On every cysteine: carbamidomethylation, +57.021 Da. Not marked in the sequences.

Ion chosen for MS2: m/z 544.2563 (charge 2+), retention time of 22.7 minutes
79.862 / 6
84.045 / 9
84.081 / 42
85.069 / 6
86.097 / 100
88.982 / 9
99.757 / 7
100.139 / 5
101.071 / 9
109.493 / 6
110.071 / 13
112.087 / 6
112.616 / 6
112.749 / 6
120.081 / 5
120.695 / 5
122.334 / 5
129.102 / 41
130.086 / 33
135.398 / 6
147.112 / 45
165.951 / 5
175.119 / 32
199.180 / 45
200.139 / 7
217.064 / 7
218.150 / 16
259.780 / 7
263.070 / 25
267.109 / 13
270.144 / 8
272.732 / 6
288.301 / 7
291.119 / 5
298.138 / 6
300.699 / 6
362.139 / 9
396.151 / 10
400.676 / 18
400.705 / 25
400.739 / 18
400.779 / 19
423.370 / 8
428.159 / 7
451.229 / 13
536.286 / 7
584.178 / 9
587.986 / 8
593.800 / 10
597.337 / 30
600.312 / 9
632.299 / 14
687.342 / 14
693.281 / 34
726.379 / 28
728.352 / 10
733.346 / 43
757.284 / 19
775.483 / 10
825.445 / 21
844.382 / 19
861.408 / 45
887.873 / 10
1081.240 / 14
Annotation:
| m/z | ion |
|---|---|
| 147.112 | y1 |
| 218.150 | y2 |
| 597.337 | y5 |
| 726.379 | y6 |
| 825.445 | y7 |
| 263.070 | b2 |
| 362.139 | b3 |
| 757.284 | b6 |
| 129.102 | y1-H2O |
| 130.086 | y1-NH3 |
| 200.139 | y2-H2O |
| 298.138 | b3-CH4SO |
| 693.281 | b6-CH4SO |
| 396.151 | internal EHE |
| 451.229 | internal HEIA |
| 84.045 | E-H2O immonium |
| 84.081 | K-NH3 immonium |
| 86.097 | L/I immonium |
| 110.071 | H immonium |
Proposed sequence: M(ox)DVEHEIAK
P(correct): 0.99
PTMs: oxidation on M1
Formula: C45H74N12O17S
Intensity explained: 48%
Bonds covered: 6 of 8
Protein: T-complex protein 1 subunit epsilon (G4VF75)
Taxon: Schistosoma mansoni
Measured neutral mass: 1086.498 Da

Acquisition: Sample species: Schistosoma mansoni. Recorded for this sample: material: esophageal fragment of adult worm; time: adult, 45 days after mouse infection. Protein cleavage by trypsin. The measurements were made on Q Exactive HF.